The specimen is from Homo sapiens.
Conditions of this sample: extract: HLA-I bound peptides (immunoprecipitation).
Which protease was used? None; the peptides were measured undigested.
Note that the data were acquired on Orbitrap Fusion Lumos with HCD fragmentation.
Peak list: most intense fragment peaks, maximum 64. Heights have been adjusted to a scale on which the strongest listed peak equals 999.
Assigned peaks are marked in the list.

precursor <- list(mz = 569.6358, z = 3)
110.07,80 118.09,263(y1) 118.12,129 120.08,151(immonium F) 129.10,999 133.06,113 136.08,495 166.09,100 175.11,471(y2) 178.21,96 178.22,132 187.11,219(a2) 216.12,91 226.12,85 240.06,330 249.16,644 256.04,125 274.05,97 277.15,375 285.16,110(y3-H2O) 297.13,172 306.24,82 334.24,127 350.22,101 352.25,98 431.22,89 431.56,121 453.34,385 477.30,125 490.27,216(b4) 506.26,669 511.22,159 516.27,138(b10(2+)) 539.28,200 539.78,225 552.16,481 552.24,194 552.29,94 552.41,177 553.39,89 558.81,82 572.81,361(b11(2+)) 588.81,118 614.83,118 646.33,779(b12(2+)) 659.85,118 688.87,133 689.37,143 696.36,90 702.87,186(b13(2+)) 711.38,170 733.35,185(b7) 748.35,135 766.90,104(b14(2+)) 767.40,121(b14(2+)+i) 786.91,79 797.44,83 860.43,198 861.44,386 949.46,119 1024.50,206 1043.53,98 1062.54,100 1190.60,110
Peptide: DVKFGADARALM(ox)LQGV, high
Precursor error: +2.0 ppm
Backbone bonds with an ion: 8 of 15
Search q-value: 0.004
Source protein: 60 kDa heat shock protein, mitochondrial (HSPD1, P10809)
Protein positions: 29-44
Residues the ladder does not order: D1-F4, G5-D7, A8-A10